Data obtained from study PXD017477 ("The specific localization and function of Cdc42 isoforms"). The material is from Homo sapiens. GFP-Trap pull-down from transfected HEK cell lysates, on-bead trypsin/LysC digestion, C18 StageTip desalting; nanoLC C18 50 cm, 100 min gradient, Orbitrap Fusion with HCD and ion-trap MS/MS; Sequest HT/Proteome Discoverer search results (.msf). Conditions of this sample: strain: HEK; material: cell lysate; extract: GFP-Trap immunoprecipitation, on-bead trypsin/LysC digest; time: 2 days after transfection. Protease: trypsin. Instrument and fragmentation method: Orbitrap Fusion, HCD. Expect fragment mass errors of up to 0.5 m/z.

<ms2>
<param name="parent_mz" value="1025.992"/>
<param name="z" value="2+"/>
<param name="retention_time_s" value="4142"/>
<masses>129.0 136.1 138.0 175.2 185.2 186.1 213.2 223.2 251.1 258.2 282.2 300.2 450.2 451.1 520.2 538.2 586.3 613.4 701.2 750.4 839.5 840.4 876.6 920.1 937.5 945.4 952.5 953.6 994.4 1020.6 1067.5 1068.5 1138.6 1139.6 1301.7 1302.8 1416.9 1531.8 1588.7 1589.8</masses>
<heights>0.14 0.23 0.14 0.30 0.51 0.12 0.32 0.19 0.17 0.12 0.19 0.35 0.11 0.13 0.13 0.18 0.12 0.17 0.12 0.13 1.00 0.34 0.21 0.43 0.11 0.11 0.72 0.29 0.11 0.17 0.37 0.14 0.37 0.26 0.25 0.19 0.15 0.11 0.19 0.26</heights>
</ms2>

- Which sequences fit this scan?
  1. VISYGDDYADLPEYFKR [almost certain]

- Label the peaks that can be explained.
  Y immonium	136.1
y1	175.2
a2	185.2
b2	213.2
b3-H2O	282.2
b3	300.2
y3	450.2
b5	520.2
y4	613.4
b7	750.4
y6	839.5
y6 iso1	840.4
y14²⁺	876.6
y15²⁺	920.1
y7	952.5
y7 iso1	953.6
y8	1067.5
y8 iso1	1068.5
y9	1138.6
y9 iso1	1139.6
y10	1301.7
y10 iso1	1302.8
y11	1416.9
y12	1531.8
y13	1588.7